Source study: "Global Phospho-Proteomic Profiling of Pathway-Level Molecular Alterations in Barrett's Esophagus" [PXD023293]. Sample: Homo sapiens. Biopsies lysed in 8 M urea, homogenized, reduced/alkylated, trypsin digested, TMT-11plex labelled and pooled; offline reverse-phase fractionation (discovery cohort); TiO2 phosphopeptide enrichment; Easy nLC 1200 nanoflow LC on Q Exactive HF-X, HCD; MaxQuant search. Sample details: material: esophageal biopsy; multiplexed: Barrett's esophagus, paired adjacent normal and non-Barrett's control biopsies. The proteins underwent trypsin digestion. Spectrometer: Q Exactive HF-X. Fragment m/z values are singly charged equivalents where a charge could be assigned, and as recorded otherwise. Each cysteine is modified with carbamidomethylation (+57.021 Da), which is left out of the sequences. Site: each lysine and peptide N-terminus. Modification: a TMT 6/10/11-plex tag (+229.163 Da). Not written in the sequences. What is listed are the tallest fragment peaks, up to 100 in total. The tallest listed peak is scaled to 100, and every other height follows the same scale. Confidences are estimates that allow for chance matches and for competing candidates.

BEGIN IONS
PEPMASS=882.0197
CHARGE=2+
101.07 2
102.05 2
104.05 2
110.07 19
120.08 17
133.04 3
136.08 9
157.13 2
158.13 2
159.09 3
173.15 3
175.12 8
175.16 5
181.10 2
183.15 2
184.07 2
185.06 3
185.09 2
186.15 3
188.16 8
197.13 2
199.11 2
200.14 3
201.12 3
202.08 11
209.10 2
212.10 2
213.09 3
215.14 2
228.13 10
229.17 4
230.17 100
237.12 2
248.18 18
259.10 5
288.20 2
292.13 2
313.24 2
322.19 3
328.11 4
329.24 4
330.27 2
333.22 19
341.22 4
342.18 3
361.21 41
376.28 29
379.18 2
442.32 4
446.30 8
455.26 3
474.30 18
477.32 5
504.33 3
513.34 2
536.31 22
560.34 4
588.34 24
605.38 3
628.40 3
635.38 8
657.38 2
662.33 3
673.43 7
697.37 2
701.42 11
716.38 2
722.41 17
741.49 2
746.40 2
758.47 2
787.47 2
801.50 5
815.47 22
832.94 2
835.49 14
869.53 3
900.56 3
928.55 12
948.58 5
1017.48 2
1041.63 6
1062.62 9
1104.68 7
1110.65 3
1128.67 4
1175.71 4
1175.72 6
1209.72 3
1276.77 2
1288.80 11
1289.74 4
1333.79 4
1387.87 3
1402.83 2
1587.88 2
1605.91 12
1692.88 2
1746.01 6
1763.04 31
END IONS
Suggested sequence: MININILSVCK (confidence 0.99)
Backbone bonds with an ion: 10 of 10; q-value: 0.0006; Species: Homo sapiens; Neutral mass: 1762.025 Da
Fragment annotation:
104.05,imm M
133.04,imm C(cam)
200.14,int(IN-CO)
201.12,int(LS)
228.13,int(IN)
230.17,cleaved tag
333.22,a1
341.22,int(INI)
342.18,int(NIN)
361.21,b1
376.28,y1
446.30,a2
455.26,int(ININ)
474.30,b2
536.31,y2
560.34,a3
588.34,b3
635.38,y3
673.43,a4
701.42,b4
722.41,y4
787.47,a5
815.47,b5
835.49,y5
900.56,a6
928.55,b6
948.58,y6
1041.63,b7
1062.62,y7
1110.65,b8-H2O
1128.67,b8
1175.71,y8
1209.72,b9-H2O
1289.74,y9
1402.83,y10
1763.04,precursor